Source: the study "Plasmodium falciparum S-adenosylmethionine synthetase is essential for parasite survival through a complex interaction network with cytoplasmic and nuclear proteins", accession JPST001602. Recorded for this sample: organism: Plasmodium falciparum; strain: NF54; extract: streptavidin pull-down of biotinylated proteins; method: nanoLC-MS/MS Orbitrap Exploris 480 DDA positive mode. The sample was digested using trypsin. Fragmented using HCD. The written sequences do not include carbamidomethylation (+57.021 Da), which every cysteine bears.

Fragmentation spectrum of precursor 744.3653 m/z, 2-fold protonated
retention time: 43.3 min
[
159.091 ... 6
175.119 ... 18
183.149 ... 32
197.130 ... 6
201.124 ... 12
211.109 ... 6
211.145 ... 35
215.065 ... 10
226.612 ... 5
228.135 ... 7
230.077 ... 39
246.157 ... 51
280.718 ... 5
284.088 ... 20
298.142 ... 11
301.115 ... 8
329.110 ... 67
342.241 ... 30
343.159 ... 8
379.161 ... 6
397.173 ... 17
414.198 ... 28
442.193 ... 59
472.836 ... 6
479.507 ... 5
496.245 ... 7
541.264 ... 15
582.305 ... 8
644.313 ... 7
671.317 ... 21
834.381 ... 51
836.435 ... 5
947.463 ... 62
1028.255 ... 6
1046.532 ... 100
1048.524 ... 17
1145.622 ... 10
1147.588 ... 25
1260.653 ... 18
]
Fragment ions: 175.119 (y1 +R) | 246.157 (y2 +A) | 671.317 (y5 +YFD) | 834.381 (y6 +Y) | 947.463 (y7 +L) | 1046.532 (y8 +V) | 215.065 (b2 +(+42.01)-GD) | 329.110 (b3 +N) | 442.193 (b4 +I) | 541.264 (b5 +V) | 301.115 (a3) | 414.198 (a4) | 228.135 (internal NI) | 230.077 (internal DN) | 343.159 (internal DNI)
Proposed sequence: (+42.01)-GDNIVLYYFDAR
Posterior probability: 99%
Molecular formula: C69H98N16O21
Mass error: +4.6 ppm
Explained intensity: 64%
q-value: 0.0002
Neutral mass: 1486.716 Da
Residues the ladder does not order: G1-D2, Y8-D10